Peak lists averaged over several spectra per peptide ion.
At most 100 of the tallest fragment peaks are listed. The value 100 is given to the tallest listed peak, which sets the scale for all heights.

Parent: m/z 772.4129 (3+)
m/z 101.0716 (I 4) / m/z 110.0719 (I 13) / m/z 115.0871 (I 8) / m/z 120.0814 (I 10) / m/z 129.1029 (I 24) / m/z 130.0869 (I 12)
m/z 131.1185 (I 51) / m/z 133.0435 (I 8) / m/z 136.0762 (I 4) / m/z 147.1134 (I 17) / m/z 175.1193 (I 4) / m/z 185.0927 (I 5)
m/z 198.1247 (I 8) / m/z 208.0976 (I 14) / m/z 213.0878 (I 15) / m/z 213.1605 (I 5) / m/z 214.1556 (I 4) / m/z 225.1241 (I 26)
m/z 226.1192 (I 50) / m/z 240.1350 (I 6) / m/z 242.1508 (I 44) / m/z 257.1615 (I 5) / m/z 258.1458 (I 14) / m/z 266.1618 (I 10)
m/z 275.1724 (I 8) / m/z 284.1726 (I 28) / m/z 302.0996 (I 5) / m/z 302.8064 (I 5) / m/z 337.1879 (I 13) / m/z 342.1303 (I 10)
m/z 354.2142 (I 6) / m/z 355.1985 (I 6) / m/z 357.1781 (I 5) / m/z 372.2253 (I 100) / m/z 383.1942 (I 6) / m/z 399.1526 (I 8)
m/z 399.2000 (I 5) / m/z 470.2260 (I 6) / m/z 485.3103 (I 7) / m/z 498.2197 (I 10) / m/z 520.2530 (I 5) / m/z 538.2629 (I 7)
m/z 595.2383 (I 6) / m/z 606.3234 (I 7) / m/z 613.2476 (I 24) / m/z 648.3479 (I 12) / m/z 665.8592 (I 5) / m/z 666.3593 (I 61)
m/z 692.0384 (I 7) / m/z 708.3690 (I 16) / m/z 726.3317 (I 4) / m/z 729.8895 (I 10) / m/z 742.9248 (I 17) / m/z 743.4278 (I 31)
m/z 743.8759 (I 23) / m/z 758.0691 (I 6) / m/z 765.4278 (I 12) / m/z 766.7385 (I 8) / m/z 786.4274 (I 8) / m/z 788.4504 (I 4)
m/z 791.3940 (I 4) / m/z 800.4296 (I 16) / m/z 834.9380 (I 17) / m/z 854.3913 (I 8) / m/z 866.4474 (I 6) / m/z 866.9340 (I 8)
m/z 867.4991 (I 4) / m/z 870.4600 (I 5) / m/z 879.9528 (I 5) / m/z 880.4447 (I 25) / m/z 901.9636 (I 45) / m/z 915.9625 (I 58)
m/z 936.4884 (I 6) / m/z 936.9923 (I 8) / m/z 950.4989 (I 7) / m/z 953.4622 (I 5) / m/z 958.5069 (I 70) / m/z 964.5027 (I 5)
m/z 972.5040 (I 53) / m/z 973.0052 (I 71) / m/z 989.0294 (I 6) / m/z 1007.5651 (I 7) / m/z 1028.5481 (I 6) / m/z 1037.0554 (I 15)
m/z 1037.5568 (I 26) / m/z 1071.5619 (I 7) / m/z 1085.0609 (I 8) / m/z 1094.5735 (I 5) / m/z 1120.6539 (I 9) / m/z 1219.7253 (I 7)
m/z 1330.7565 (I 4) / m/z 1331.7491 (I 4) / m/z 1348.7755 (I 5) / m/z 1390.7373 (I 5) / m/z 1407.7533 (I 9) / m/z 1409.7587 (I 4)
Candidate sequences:
#1 LQPDEGVDIQ[+0.9840]VLNKVPGLDHK: 99%
Protein's organism: Escherichia coli
Annotation: 101.07 -> imm Q; 110.07 -> imm H; 129.10 -> y1-H2O; 130.09 -> y1-NH3; 147.11 -> y1; 214.16 -> a2; 225.12 -> b2-NH3; 242.15 -> b2; 266.16 -> y2-H2O; 284.17 -> y2; 302.10 -> int DEG; 342.13 -> int PDE; 383.19 -> int PGLD; 399.15 -> int PDEG; 399.20 -> y3; 498.22 -> int PDEGV; 520.25 -> int PGLDH; 613.25 -> int PDEGVD; 648.35 -> y6-H2O; 666.36 -> y6; 692.04 -> y19³⁺; 765.43 -> y7; 766.74 -> precursor-NH3³⁺; 854.39 -> b8; 989.03 -> y18²⁺; 1007.57 -> y9; 1028.55 -> y19-H2O²⁺; 1037.56 -> y19²⁺; 1085.06 -> b20²⁺; 1120.65 -> y10; 1219.73 -> y11; 1330.76 -> y12-H2O; 1331.75 -> y12-H2O 13C; 1348.78 -> y12

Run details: The sample comes from Escherichia coli. Fragment ions were generated by HCD.